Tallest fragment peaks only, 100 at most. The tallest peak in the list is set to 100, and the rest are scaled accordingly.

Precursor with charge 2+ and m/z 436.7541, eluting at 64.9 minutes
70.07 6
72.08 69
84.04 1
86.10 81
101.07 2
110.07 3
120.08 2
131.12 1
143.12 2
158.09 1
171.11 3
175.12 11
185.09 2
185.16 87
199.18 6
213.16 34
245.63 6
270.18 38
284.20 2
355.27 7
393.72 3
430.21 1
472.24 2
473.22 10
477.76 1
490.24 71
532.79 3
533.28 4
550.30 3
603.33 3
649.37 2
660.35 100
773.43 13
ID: VLGLPSMR (confident, 99%)
Mods: none
Elemental formula: C38H69N11O10S
Theoretical neutral mass: 871.4950 Da
Bonds covered: 5 of 7
Protein match: Nitrous-oxide reductase (nosZ, A0A9W6GZE9)
Residues: 80-87
Neutral mass: 871.494 Da
Order taken from the database: P5-M7
Fragment annotation: y1 = 175.12, y4 = 490.24, y4(2+) = 245.63, y5 = 603.33, y6 = 660.35, y7 = 773.43, b2 = 213.16, b3 = 270.18, y1-NH3 = 158.09, y4-H2O = 472.24, y4-NH3 = 473.22, a2 = 185.16, internal LG-CO = 143.12, internal LG = 171.11, internal PS = 185.09, internal LGL = 284.20, P immonium = 70.07, V immonium = 72.08, L/I immonium = 86.10

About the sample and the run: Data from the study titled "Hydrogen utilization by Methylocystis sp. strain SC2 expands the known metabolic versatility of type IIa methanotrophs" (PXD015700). Sample organism: Methylocystis hydrogenophila. Conditions of this sample: strain: SC2; material: cells. Proteins were subjected to digestion with trypsin. The mass spectrometer was Q Exactive.